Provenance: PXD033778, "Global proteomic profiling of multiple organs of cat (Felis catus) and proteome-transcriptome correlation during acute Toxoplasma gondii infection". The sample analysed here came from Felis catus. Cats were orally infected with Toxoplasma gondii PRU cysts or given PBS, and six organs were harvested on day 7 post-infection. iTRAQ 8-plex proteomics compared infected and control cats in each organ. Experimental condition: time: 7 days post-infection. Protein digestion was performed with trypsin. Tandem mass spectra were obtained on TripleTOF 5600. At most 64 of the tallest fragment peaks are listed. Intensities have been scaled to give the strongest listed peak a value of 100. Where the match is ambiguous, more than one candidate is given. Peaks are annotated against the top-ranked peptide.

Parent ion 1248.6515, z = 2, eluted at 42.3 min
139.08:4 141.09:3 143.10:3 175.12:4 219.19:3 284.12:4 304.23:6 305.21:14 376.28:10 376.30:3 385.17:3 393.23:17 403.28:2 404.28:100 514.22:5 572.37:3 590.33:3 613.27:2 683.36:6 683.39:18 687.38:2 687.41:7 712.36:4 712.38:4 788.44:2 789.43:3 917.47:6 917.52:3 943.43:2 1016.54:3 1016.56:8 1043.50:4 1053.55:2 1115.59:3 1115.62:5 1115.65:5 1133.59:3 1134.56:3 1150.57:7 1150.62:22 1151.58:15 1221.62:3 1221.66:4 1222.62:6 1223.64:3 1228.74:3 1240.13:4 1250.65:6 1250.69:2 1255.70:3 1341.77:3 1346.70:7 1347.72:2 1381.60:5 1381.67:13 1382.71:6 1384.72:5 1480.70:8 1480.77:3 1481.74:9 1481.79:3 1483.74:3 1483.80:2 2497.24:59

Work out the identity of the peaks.
y1 175.12; y3 393.23; y9 1053.55; y10 1150.57; y11 1221.62; y12 1381.67; y13 1480.70; b1 404.28; b3 572.37; b4 687.41; b5 788.44; b7 1016.56; b8 1115.62; b10 1346.70; precursor-NH3++ 1240.13; int PAD 284.12; int PADTE 514.22; cleaved tag 305.21

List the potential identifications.
[+304.2054]-VPADTEVVC[+57.0215]APPTAYIDFAR
Match probability: 0.99
Also possible: -

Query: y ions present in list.
y1, y3, y9, y10, y11, y12 and y13.

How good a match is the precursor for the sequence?
We calculate m/z 1248.6409, so the error is +8.5 ppm.